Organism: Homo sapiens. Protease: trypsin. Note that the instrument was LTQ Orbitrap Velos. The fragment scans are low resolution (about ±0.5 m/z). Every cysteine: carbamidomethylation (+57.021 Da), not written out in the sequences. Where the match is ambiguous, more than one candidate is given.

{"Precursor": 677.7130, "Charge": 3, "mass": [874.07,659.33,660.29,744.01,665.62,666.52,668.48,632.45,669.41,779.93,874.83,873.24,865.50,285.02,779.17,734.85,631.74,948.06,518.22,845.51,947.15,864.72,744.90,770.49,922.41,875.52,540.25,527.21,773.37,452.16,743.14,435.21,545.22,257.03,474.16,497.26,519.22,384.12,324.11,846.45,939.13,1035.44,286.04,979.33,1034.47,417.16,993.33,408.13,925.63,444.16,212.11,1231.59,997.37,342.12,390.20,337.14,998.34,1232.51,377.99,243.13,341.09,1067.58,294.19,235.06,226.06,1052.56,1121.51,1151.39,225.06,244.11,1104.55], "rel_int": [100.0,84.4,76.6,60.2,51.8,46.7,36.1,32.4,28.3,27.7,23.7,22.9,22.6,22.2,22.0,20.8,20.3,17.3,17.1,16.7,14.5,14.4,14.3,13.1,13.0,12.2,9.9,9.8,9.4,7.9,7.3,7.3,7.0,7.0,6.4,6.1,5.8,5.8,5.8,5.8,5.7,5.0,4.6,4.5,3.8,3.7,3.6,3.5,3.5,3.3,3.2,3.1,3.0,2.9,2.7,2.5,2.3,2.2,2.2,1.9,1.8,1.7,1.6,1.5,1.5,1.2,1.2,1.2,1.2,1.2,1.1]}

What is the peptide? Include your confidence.
HFGK[+4.0251]APGTPHSHTK[+4.0251]PYVR[+6.0201] 99%

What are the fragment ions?
a2 (257.03) | b2 (285.02) | b3-18 (324.11) | b3 (342.12) | b4 (474.16) | b10(2+) (518.22) | b5-18 (527.21) | y4 (540.25) | b5 (545.22) | y17(3+) (632.45) | y13-18(2+) (734.85) | y13(2+) (744.01) | y14-18(2+) (770.49) | y6 (773.37) | y14(2+) (779.93) | y15(2+) (845.51) | y16(2+) (874.07) | b10 (1034.47) | b11 (1121.51) | y10 (1231.59) | y10 iso1 (1232.51)

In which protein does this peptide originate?
Large ribosomal subunit protein eL18 (RPL18, Q07020), residues 151 to 168.

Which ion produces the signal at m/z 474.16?
m/z 474.16 is labelled b4, which refers to the first 4 residues (HFGK), charge 1+.

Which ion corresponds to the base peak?
Identity of m/z 874.07: y16(2+) - the last 16 residues (GKAPGTPHSHTKPYVR), charge 2+.